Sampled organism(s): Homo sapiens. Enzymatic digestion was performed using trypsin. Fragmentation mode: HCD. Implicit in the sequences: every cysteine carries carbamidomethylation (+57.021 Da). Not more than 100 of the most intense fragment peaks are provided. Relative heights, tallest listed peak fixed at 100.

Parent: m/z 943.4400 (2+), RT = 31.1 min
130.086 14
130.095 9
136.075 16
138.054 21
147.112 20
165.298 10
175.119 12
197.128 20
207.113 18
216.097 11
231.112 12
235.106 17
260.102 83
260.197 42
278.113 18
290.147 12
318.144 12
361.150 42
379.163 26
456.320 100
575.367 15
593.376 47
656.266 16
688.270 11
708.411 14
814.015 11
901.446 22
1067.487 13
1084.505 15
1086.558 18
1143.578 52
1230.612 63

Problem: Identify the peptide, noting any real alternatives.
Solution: (carb)-SFTNYSGGYSADHPVIK [high, 99%]

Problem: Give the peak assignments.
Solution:
y1-NH3	130.086
imm. Y	136.075
y1	147.112
int. PV	197.128
int. TN	216.097
b2-H2O	260.102
y2	260.197
b2	278.113
b3-H2O	361.150
b3	379.163
y4	456.320
y5	593.376
b5	656.266
y6	708.411
y10	1086.558
y11	1143.578
y12	1230.612

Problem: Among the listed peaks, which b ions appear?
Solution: b2, b3 and b5.